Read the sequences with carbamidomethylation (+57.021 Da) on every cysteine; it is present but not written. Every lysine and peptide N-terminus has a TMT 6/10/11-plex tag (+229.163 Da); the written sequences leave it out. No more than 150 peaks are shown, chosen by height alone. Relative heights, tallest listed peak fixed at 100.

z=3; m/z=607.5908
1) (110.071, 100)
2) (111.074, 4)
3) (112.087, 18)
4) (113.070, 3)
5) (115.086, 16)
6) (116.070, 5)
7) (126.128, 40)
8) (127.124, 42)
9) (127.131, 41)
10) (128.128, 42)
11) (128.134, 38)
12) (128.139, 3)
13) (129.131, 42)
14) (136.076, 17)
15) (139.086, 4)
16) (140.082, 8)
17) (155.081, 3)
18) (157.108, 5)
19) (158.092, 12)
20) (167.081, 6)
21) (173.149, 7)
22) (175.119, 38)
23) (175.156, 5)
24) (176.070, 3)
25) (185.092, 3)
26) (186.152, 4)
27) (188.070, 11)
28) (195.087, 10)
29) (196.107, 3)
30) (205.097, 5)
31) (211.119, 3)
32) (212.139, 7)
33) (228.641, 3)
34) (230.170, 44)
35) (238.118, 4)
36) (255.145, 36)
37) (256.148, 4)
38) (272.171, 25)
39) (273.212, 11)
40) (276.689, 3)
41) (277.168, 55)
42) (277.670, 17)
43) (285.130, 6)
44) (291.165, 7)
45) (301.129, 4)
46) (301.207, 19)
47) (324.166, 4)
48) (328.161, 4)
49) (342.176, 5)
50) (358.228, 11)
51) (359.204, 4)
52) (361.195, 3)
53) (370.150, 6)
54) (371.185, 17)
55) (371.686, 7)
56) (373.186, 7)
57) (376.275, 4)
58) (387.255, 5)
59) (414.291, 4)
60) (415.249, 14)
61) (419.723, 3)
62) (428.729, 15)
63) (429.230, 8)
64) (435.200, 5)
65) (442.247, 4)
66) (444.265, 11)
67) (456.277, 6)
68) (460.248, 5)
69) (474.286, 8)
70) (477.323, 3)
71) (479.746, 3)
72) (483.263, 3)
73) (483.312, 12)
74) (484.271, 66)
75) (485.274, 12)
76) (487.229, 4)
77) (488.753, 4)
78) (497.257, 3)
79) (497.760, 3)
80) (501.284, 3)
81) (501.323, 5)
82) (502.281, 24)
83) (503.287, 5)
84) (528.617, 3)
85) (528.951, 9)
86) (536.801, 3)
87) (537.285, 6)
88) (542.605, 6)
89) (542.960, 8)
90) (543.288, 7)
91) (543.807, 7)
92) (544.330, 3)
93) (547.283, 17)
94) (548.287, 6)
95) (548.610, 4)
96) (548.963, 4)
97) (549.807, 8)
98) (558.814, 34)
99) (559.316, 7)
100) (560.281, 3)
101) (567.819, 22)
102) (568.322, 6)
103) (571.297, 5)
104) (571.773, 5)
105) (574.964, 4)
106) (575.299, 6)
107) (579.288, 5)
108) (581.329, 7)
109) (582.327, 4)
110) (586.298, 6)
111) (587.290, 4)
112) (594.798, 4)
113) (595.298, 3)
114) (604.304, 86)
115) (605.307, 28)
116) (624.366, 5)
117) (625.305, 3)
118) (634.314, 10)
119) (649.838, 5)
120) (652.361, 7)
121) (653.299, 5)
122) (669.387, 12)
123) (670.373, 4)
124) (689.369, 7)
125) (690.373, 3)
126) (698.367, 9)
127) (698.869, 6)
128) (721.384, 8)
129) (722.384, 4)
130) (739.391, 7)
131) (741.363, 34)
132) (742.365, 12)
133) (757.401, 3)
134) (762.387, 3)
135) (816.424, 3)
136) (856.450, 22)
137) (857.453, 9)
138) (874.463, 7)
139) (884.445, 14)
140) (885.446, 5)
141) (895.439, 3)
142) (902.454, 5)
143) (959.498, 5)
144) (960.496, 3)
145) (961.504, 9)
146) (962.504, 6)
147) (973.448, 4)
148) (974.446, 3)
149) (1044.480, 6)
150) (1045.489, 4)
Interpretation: AGGS[Phospho]PAS[Phospho]YHGSTSPR
Posterior probability: 0.90
Also possible: AGGSPAS[Phospho]Y[Phospho]HGSTSPR 0.05
Mods: phosphorylation on S4 and phosphorylation on S7
Formula: C67[13C]4H112N21[15N]O30P2
Calculated monoisotopic mass: 1819.7494 Da
Share of listed intensity explained: 58%
Backbone bonds with an ion: 10 of 14
Ions assigned (best match): immonium H at 110.071; y6 at 604.304; b4-H3PO4 at 484.271; whole tag at 230.170; reporter at 129.131; reporter at 128.128; reporter at 127.124; reporter at 127.131; reporter at 126.128; y1 at 175.119; reporter at 128.134; y2-NH3 at 255.145; y7 at 741.363; y6 M+1 at 605.307; y2 at 272.171; b1 at 301.207; immonium R-NH3 at 112.087; immonium Y at 136.076; y7++ at 371.185; y5 at 547.283; b3 at 415.249; b4-H3PO4 M+1 at 485.274; y7 M+1 at 742.365; y1-NH3 at 158.092; b2 at 358.228; a1 at 273.212; int HG at 195.087; b5-H3PO4 at 581.329; y7++ M+1 at 371.686; b6-H3PO4 at 652.361; int SP-H2O at 167.081; y5 M+1 at 548.287; y6-H2O at 586.298; y10-H3PO4 at 1044.480; y3-NH3 at 342.176; y4 at 460.248; y1-H2O at 157.108; a3 at 387.255; y9-H3PO4 at 973.448; y10-H3PO4 M+1 at 1045.489; y9-H3PO4++ at 487.229; immonium H M+1 at 111.074; b5-H3PO4 M+1 at 582.327; int YH at 301.129; y3 at 359.204; y2-NH3 M+1 at 256.148; reporter at 128.139; y9-H3PO4 M+1 at 974.446; int SP at 185.092

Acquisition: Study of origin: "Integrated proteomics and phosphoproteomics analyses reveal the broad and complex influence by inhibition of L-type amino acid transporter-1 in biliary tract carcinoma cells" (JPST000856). The biological material was derived from Homo sapiens. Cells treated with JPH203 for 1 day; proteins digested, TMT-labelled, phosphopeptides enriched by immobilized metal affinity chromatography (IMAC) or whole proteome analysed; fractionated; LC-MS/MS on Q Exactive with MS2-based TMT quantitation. Conditions of this sample: strain: KKU-055; material: biliary tract cancer cells; extract: IMAC phosphopeptide enrichment. Protease used: trypsin. The instrument used was Q Exactive.